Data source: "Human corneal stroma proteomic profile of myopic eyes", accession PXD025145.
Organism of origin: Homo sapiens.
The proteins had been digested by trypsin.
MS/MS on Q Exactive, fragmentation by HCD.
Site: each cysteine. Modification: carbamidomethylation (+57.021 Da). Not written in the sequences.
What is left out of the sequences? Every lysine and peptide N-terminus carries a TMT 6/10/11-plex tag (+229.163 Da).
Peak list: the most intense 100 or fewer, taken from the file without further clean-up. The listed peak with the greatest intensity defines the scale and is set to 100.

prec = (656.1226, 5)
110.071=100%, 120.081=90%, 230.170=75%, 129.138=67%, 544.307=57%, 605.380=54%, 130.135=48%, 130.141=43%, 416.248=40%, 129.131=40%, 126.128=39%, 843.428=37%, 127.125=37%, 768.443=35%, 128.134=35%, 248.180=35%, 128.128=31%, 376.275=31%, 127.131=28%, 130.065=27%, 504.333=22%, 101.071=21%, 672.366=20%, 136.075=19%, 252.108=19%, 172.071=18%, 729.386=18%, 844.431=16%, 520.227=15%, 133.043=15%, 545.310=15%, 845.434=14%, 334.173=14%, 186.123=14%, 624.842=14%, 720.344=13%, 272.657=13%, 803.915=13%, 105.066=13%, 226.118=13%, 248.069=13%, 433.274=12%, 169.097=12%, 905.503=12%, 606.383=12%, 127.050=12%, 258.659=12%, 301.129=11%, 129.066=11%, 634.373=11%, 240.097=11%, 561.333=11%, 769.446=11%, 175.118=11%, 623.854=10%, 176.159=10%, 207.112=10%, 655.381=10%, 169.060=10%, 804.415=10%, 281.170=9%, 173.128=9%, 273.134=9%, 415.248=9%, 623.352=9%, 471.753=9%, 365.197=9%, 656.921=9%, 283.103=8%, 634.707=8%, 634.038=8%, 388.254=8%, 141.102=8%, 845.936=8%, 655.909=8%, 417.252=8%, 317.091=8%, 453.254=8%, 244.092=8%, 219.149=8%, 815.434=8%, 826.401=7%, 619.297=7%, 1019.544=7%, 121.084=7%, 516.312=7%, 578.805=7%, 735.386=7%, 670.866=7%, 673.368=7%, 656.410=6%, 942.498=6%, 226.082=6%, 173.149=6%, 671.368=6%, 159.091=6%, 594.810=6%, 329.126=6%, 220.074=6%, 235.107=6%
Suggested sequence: WQQGNVFSCSVM(+15.99)HEALHNHYTQK picked at isotope +1
Confidence in the match: strong, 90%
Modifications: oxidation on M12
Elemental formula: C138[13C]8H217N39[15N]2O41S2
Theoretical neutral mass: 3274.5806 Da
Cleavages seen: 16 of 22
Order not fixed by the main ion series: F7-M12, A15-L16
Annotation: 101.071 [immonium Q], 110.071 [immonium H], 120.081 [immonium F], 121.084 [immonium F iso1], 126.128 [tag reporter], 127.125 [tag reporter], 127.131 [tag reporter], 128.128 [tag reporter], 128.134 [tag reporter], 129.131 [tag reporter], 129.138 [tag reporter], 130.135 [tag reporter], 130.141 [tag reporter], 133.043 [immonium C(cam)], 136.075 [immonium Y], 159.091 [immonium W], 172.071 [GN internal], 207.112 [FS-28 internal], 220.074 [SC-28 internal], 230.170 [tag ion], 235.107 [FS internal], 248.069 [SC internal], 252.108 [HN internal], 273.134 [HY-28 internal], 301.129 [HY internal], 334.173 [VFS internal], 376.275 [y1], 388.254 [a1], 416.248 [b1], 417.252 [b1 iso1], 453.254 [y5(2+)], 504.333 [y2], 516.312 [a2], 544.307 [b2], 545.310 [b2 iso1], 578.805 [y7(2+)], 605.380 [y3], 606.383 [y3 iso1], 670.866 [y9(2+)], 671.368 [y9(2+) iso1], 672.366 [b3], 673.368 [b3 iso1], 729.386 [b4], 735.386 [y10(2+)], 768.443 [y4], 769.446 [y4 iso1], 803.915 [y11(2+)], 804.415 [y11(2+) iso1], 815.434 [a5], 826.401 [b5-17], 843.428 [b5], 844.431 [b5 iso1], 845.434 [b5 iso2], 905.503 [y5], 942.498 [b6], 1019.544 [y6]